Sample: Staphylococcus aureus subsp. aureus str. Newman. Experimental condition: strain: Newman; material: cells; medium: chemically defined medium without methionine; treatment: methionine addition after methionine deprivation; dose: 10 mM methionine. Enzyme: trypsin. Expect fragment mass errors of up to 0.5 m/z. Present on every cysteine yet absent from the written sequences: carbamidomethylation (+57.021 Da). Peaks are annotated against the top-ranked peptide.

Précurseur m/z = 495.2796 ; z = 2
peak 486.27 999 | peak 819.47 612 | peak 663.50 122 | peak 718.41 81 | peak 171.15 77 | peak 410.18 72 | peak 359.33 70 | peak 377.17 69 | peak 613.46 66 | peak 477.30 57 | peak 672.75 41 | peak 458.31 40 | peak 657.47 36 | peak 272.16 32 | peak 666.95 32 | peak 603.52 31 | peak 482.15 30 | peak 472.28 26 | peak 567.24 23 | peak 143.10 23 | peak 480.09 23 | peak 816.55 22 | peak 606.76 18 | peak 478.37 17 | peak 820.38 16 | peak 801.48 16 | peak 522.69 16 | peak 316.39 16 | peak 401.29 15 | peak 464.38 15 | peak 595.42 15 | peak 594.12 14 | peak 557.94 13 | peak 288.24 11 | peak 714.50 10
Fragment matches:
y3 +TEK: 377.17
y5 +LL: 603.52
y6 +D: 718.41
y7 +T: 819.47
y7^2: 410.18
b2 +AV: 171.15
b3 +T: 272.16
b6 +DLL: 613.46
y7-H2O: 801.48
b5-H2O: 482.15
a2: 143.10
parent-H2O^2: 486.27
y7 13C: 820.38
Best candidate: AVTDLLTEK
Assignment confidence: 0.99
Also possible: none
PTMs: none; Calculated monoisotopic mass: 988.5441 Da; Precursor mass error: +0.6 ppm; Share of listed intensity explained: 77%; Bond coverage: 4 of 8; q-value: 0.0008; Protein match: Isoleucine--tRNA ligase (ileS, A6QG93); Position in protein: 373-381; Species: Staphylococcus aureus; Precursor neutral mass: 988.545 Da; Order not fixed by the main ion series: A1-V2, T7-K9